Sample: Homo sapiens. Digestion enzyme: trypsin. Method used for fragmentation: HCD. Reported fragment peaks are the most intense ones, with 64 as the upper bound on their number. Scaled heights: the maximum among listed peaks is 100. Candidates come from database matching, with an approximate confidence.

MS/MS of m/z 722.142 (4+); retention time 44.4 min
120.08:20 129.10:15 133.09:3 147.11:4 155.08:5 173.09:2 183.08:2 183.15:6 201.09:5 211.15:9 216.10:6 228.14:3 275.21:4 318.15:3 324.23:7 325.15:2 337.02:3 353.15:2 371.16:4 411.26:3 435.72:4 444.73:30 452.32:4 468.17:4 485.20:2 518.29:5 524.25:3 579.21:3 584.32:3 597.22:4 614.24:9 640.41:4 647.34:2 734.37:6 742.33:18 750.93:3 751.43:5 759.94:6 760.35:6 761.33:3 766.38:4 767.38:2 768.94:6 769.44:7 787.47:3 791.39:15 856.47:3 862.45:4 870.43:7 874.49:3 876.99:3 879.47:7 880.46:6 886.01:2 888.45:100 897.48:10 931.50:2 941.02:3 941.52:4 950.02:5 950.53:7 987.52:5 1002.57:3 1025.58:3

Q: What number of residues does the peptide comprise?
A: It contains 26 residues.

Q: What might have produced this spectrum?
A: EALNNKNIKPLLSTFSQVPGSENEKK
Match confidence: 99%

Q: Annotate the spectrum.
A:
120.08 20 imm. F
129.10 15 y1-H2O
133.09 3 ?
147.11 4 y1
155.08 5 int PG
173.09 2 a2
183.08 2 b2-H2O
183.15 6 int PL-CO
201.09 5 b2
211.15 9 int PL
216.10 6 int SQ
228.14 3 int LN
275.21 4 y2
318.15 3 ?
324.23 7 int PLL
325.15 2 ?
337.02 3 ?
353.15 2 ?
371.16 4 int PGSE
411.26 3 int PLLS
435.72 4 y8-H2O^2
444.73 30 y8^2
452.32 4 int IKPL
468.17 4 ?
485.20 2 int PGSEN
518.29 5 y4
524.25 3 b5-H2O
579.21 3 ?
584.32 3 ?
597.22 4 ?
614.24 9 int PGSENE
640.41 4 ?
647.34 2 y5
734.37 6 y6
742.33 18 ?
750.93 3 ?
751.43 5 ?
759.94 6 b14-H2O^2
760.35 6 ?
761.33 3 ?
766.38 4 b7-H2O
767.38 2 b7-NH3
768.94 6 b14^2
769.44 7 b14^2 iso1
787.47 3 ?
791.39 15 y7
856.47 3 ?
862.45 4 ?
870.43 7 y8-H2O
874.49 3 ?
876.99 3 b16-H2O^2
879.47 7 b8-H2O
880.46 6 ?
886.01 2 ?
888.45 100 y8
897.48 10 b8
931.50 2 ?
941.02 3 b17-H2O^2
941.52 4 b17-NH3^2
950.02 5 b17^2
950.53 7 b17^2 iso1
987.52 5 y9
1002.57 3 ?
1025.58 3 b9

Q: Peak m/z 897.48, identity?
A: For m/z 897.48, the assignment is b8: the first 8 residues (EALNNKNI), charge 1+.

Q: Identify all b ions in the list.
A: b2, b8, b9, b14 and b17.